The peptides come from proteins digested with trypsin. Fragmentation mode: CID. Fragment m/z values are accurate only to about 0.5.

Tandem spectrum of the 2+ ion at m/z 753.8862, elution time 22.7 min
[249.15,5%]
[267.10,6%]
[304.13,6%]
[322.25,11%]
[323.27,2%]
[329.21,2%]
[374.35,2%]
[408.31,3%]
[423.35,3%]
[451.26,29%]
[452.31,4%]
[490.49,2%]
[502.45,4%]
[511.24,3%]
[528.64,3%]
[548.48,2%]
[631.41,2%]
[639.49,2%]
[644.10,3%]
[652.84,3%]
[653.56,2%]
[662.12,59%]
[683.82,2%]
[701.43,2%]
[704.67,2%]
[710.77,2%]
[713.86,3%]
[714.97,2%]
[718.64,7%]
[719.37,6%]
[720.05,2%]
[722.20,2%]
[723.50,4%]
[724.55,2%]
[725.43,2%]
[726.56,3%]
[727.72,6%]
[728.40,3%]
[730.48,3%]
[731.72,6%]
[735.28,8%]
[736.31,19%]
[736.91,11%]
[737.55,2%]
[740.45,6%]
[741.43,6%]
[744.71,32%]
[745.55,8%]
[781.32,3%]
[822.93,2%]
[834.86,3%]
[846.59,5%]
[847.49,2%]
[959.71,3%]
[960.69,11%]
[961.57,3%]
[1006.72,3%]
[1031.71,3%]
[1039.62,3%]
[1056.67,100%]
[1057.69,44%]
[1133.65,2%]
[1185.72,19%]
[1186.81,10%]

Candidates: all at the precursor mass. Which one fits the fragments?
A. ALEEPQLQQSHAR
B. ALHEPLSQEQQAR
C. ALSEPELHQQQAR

B, which is ALHEPLSQEQQAR. Ion matches (b and y): 5 for A, 15 for B and 7 for C.

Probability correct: 0.99
Annotated peaks: 322.25: b3; 374.35: y3; 423.35: a4; 451.26: b4; 452.31: b4 M+1; 502.45: y4; 631.41: y5; 662.12: y11++; 718.64: y12++; 730.48: b7-H2O; 741.43: y6-H2O; 744.71: precursor-H2O++; 846.59: y7; 847.49: y7 M+1; 959.71: y8; 1039.62: y9-NH3; 1056.67: y9; 1057.69: y9 M+1; 1133.65: b10; 1185.72: y10; 1186.81: y10 M+1